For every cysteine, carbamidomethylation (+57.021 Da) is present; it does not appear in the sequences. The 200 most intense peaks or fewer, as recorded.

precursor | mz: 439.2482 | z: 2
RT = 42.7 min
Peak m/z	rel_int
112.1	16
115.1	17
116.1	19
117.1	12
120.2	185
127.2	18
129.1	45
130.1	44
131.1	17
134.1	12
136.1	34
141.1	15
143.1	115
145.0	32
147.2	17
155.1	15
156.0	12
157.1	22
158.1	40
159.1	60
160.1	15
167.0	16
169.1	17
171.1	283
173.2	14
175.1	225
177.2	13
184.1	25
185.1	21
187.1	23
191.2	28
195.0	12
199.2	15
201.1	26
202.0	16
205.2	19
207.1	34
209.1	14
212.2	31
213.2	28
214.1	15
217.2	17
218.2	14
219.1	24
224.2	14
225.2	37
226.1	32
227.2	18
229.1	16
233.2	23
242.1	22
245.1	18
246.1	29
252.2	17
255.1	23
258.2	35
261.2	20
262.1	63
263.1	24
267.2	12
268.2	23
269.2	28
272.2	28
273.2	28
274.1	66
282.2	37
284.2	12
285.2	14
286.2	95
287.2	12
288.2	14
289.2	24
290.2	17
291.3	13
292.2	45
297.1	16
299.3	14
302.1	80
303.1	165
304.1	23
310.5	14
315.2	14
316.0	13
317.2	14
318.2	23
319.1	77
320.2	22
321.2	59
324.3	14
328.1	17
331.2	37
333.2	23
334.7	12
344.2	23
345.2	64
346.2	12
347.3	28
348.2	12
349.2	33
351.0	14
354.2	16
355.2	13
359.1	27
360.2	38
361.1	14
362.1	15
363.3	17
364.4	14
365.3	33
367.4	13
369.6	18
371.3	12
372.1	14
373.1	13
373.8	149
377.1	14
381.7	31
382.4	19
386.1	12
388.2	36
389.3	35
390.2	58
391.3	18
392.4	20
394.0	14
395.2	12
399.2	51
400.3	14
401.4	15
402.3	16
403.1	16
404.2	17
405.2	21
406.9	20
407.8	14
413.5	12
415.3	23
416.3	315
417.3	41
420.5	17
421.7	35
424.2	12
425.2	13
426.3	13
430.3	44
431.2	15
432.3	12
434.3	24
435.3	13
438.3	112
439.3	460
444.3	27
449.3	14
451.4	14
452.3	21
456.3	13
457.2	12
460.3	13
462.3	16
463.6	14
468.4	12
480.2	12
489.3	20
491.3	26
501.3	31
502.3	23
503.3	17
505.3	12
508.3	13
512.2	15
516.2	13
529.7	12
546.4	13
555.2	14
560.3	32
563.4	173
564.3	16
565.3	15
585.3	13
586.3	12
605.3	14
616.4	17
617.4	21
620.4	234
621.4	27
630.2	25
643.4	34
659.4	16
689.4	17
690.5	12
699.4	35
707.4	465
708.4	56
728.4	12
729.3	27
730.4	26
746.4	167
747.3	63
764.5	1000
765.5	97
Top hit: IGSGFLQR
Probability: 99%
Next best: none found
PTMs: none | Formula: C39H64N12O11 | Calculated monoisotopic mass: 876.4818 Da | Precursor mass error: +0.1 ppm | Matched intensity: 48% | Cleavages seen: 7 of 7
Labelled peaks: {"175.1": "y1", "303.1": "y2", "416.3": "y3", "563.4": "y4", "620.4": "y5", "707.4": "y6", "764.5": "y7", "171.1": "b2", "258.2": "b3", "157.1": "y1-H2O", "158.1": "y1-NH3", "286.2": "y2-NH3", "399.2": "y3-NH3", "746.4": "y7-H2O", "373.8": "y7-H2O²⁺", "444.3": "b5-H2O", "143.1": "a2", "120.2": "imm. F", "400.3": "y3-NH3+i", "417.3": "y3+i", "564.3": "y4+i", "621.4": "y5+i", "708.4": "y6+i", "765.5": "y7+i"}

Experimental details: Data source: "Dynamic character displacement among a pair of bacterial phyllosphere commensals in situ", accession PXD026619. Species listed for the study: Rhizobium sp. Leaf68 and Sphingomonas sp. Leaf257. The protein sample was treated with trypsin for digestion. Mass spectrometer: Orbitrap Fusion. Fragmentation method: HCD. Fragment masses are of low resolution, good to about 0.5 m/z.